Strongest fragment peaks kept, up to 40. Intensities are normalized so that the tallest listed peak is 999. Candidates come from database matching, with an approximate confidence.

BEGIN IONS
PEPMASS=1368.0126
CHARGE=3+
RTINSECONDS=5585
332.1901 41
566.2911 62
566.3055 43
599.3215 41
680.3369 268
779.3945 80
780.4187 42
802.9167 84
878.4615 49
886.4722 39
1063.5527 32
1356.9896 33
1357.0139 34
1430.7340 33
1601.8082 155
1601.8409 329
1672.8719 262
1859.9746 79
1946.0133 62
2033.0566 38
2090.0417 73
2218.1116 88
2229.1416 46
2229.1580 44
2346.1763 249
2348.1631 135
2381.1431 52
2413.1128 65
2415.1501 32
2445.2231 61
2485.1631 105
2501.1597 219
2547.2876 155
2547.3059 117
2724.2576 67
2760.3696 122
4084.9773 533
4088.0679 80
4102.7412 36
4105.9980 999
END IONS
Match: WTTPIM[Oxidation]YDGYVNVTVQQGSSSVAPEAIQNAVVNYAQGK
Reliability: good, 90%
Mods: oxidation on M6; Monoisotopic mass: 4100.9790 Da; Share of listed intensity explained: 41%
Peak identities: y3 332.1901, y5 566.2911, b5 599.3215, y6 680.3369, y7 779.3945, y8 878.4615, y17(2+) 886.4722, y10 1063.5527, y15 1601.8409, y16 1672.8719, y19 1946.0133, y20 2033.0566, y21 2090.0417, y22 2218.1116, y23 2346.1763, b22-17 2413.1128, y24 2445.2231, b23 2501.1597

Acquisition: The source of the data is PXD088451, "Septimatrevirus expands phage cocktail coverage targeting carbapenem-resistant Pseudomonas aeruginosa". Proteins were digested with trypsin. The instrument used was timsTOF HT.